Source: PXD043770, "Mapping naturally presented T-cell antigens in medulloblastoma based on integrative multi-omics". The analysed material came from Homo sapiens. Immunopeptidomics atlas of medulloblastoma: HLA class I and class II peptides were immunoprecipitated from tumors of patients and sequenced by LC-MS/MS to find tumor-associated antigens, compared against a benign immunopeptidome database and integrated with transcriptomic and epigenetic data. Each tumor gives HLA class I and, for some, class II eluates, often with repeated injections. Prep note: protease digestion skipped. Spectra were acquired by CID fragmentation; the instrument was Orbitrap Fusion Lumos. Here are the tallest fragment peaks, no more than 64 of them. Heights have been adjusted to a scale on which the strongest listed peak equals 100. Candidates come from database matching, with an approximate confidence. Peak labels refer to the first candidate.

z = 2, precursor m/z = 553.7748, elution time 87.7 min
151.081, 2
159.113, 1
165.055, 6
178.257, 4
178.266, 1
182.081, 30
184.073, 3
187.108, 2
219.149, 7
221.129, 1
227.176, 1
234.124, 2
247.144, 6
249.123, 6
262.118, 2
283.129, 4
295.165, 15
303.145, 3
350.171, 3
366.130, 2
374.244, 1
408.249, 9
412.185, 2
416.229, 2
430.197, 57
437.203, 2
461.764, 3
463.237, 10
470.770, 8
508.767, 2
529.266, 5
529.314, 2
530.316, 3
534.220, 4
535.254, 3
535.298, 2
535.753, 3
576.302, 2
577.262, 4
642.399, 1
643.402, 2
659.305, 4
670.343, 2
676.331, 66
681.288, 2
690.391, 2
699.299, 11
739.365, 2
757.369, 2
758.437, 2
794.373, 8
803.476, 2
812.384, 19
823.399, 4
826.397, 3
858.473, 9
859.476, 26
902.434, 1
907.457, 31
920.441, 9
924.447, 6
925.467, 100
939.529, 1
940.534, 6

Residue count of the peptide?
The peptide is 9 residues long.

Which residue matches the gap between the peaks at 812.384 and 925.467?
The distance between the peaks is 113.083, which fits the residue mass of leucine or isoleucine (L/I), 113.084.

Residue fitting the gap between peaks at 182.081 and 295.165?
Measured gap 113.084 versus residue mass 113.084: a match to leucine or isoleucine (L/I).

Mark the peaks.
159.11 -> a2, 182.08 -> y1, 187.11 -> b2, 227.18 -> LL internal, 295.17 -> y2, 350.17 -> b3, 366.13 -> YSD internal, 374.24 -> FLL internal, 408.25 -> y3, 437.20 -> b4, 534.22 -> b5-H2O, 670.34 -> y5, 681.29 -> b6-H2O, 699.30 -> b6, 739.37 -> y6-H2O, 794.37 -> b7-H2O, 812.38 -> b7, 902.43 -> y7-H2O, 907.46 -> b8-H2O, 920.44 -> y7, 925.47 -> b8

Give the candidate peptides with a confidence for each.
  SVYSDFLLY [confident, 99%]
Probable co-eluting peptide: FVTDLLLHF/2 at m/z 552.81, with 247.14 -> b2, 303.15 -> y2, 416.23 -> y3, 529.31 -> y4, 576.30 -> b5, 642.40 -> y5, 858.47 -> y7, 939.53 -> b8